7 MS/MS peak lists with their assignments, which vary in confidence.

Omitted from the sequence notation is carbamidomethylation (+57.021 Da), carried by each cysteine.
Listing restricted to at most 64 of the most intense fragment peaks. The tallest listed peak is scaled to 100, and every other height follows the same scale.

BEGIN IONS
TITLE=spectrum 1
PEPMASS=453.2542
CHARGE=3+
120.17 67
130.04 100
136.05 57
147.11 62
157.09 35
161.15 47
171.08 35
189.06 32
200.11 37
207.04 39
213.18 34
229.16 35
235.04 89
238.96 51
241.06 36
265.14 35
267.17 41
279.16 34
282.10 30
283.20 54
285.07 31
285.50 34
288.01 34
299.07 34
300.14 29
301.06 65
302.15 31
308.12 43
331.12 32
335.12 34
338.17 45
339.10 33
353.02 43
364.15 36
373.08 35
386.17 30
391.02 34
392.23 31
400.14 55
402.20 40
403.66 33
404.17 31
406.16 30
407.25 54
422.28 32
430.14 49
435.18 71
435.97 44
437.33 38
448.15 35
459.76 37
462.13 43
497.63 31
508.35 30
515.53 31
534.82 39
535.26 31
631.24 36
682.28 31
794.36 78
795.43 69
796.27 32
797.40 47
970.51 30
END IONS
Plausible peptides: unidentified

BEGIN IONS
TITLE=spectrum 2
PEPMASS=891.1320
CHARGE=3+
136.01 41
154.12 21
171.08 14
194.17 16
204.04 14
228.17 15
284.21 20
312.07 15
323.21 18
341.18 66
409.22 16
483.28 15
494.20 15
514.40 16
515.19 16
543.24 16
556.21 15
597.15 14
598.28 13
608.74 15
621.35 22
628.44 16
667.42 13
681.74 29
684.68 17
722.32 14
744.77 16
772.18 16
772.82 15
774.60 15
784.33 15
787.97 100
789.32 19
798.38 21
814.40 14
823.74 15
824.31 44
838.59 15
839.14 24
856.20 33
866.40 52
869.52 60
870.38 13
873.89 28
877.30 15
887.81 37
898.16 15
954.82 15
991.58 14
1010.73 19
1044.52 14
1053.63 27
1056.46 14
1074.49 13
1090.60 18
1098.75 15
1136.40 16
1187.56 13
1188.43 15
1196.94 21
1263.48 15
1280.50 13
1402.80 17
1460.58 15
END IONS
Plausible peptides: none found

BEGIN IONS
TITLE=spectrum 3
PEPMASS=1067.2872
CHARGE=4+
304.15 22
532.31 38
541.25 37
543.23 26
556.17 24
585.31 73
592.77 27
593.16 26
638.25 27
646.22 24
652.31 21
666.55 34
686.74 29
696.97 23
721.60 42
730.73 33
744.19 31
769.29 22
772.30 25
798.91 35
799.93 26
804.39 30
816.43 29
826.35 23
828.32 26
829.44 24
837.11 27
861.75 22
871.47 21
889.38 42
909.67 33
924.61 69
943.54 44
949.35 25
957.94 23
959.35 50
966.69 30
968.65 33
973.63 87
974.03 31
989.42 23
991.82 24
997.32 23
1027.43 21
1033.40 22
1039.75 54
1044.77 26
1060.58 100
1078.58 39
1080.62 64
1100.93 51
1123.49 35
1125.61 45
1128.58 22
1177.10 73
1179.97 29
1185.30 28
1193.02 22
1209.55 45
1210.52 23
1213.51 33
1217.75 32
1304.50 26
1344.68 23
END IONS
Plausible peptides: unknown

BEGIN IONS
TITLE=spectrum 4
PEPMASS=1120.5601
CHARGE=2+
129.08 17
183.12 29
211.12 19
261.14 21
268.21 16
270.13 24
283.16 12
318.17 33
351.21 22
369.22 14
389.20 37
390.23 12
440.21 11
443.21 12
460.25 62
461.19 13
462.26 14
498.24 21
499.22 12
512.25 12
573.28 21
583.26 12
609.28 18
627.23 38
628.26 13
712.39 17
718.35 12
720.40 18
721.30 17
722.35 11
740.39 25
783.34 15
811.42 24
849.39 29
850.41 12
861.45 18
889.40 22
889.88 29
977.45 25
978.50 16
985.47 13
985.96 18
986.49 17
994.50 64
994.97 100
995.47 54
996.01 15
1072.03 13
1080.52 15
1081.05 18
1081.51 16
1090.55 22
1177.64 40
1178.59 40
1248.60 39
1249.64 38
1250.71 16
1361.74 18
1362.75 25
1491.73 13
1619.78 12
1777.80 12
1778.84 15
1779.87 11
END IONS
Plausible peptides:
1. TAPIGT[Phospho]EELASLKEFIAAGNK (uncertain)
2. T[Phospho]APIGTEELASLKEFIAAGNK (uncertain)
Fragment annotation under the best match:
261.14 → y(2)
318.17 → y(3)
389.20 → y(4)
460.25 → y(5)
573.28 → y(6)
720.40 → y(7)
849.39 → y(8)
977.45 → y(9)
1090.55 → y(10)
1177.64 → y(11)
1248.60 → y(12)
1361.74 → y(13)
1619.78 → y(15)
985.96 → y(18)^2+
270.13 → b(3)
440.21 → b(5)
129.08 → y(1)-18
443.21 → y(5)-17
985.47 → y(19)-98^2+
861.45 → b(8)-18
1072.03 → prec-98^2+
390.23 → y(4) M+1
461.19 → y(5) M+1
850.41 → y(8) M+1
978.50 → y(9) M+1
1249.64 → y(12) M+1

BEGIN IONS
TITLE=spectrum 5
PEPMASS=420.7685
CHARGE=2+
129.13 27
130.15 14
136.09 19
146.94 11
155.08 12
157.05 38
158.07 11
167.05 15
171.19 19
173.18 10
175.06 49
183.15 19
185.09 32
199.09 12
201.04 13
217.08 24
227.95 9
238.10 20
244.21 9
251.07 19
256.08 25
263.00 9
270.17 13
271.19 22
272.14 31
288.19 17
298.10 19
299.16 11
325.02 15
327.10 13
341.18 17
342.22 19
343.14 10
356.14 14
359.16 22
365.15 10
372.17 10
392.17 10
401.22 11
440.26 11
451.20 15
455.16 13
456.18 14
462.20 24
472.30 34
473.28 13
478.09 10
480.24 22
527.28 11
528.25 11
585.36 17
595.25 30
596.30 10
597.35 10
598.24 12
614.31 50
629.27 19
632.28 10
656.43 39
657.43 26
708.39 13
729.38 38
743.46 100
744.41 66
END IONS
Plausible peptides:
1. PSAIIAIR (probable)
Fragment annotation:
175.06 → y(1)
288.19 → y(2)
359.16 → y(3)
472.30 → y(4)
585.36 → y(5)
656.43 → y(6)
743.46 → y(7)
185.09 → b(2)
256.08 → b(3)
270.17 → y(2)-18
271.19 → y(2)-17
342.22 → y(3)-17
167.05 → b(2)-18
238.10 → b(3)-18
157.05 → a(2)
341.18 → y(3)-18 or a(4)
473.28 → y(4) M+1

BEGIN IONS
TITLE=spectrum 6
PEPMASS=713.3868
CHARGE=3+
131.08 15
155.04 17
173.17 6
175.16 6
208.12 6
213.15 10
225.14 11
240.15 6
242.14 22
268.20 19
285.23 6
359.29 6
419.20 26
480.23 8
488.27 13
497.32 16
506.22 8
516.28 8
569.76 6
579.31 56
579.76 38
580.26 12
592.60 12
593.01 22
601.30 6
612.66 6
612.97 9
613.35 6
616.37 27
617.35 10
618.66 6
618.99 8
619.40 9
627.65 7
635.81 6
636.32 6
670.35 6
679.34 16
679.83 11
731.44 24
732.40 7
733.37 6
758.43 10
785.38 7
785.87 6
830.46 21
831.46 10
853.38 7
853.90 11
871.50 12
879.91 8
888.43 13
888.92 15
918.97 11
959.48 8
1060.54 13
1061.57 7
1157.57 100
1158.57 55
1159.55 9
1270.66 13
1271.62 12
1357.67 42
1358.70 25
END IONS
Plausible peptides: no reliable match

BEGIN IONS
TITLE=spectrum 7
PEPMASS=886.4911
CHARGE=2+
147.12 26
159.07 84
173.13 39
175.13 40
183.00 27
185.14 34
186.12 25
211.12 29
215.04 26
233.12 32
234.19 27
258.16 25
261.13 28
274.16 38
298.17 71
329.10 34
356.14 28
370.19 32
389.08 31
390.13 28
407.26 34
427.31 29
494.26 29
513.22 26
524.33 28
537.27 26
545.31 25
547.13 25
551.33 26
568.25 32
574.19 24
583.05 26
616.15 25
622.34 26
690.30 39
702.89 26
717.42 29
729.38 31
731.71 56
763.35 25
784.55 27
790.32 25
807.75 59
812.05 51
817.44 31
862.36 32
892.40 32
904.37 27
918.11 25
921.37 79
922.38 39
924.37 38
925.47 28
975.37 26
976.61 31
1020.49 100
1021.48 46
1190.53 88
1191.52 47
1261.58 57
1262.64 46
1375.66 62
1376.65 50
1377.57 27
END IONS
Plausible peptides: none found

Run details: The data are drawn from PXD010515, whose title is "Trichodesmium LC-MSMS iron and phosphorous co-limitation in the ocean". Organism(s): Trichodesmium erythraeum IMS101. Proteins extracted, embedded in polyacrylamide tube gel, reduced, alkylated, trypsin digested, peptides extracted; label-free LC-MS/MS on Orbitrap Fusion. Sample details: strain: IMS101. The peptides come from proteins digested with trypsin. Which instrument? Orbitrap Fusion. The fragment scans are low resolution (about ±0.5 m/z).